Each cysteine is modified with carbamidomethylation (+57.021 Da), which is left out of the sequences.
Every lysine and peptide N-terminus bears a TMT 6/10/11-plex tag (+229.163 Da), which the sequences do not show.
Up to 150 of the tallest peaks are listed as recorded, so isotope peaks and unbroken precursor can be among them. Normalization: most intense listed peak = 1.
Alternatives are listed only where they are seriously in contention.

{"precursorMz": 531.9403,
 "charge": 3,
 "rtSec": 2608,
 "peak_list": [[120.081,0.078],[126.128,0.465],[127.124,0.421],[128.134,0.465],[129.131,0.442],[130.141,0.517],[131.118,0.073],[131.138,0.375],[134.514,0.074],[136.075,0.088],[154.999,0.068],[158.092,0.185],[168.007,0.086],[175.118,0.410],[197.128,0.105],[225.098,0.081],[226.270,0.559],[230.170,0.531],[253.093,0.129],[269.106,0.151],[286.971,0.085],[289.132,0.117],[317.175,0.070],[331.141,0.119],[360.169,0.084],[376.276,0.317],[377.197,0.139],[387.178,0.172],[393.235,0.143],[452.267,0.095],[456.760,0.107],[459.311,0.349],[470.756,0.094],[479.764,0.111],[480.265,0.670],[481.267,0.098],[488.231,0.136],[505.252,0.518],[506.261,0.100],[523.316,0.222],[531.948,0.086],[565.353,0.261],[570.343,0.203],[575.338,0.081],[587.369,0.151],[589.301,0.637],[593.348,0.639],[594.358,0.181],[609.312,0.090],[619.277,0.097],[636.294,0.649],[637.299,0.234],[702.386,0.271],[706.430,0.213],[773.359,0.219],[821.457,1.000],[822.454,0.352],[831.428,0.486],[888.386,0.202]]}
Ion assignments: 821.457 b5; 480.265 b2; 636.294 y5; 593.348 b3; 230.170 whole tag; 505.252 y4; 130.141 reporter; 126.128 reporter; 128.134 reporter; 129.131 reporter; 127.124 reporter; 175.118 y1; 131.138 reporter; 822.454 b5 M+1; 565.353 a3; 637.299 y5 M+1; 773.359 y6; 706.430 b4; 888.386 y7; 158.092 y1-NH3; 387.178 y6(2+); 269.106 internal HM; 393.235 b1; 377.197 y3; 488.231 y4-NH3; 253.093 internal DH; 331.141 internal MQA; 289.132 y2-NH3; 479.764 b6(2+); 506.261 y4 M+1; 481.267 b2 M+1; 619.277 y5-NH3; 452.267 a2; 470.756 b6-H2O(2+); 609.312 b8(2+); 136.075 Imm-Y; 360.169 y3-NH3; 225.098 internal DH-CO; 575.338 b3-H2O
Peptide candidates: {"YSLLDHMQAMR": 0.99}
Share of listed intensity explained: 72% | Cleavages seen: 9 of 10 | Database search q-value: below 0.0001 | Source protein: Gamma-tubulin complex component 3 (TUBGCP3, Q96CW5) | Location: 553-563 | Protein's organism: Homo sapiens | Neutral mass: 1592.799 Da

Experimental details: Sample species: Homo sapiens. The sample: strain: SaOS-2; material: osteosarcoma cells; tmt mix: MST4 overexpression and empty vector control, three replicates each. Cleavage enzyme: trypsin. Spectra from Orbitrap Fusion, fragmentation method HCD.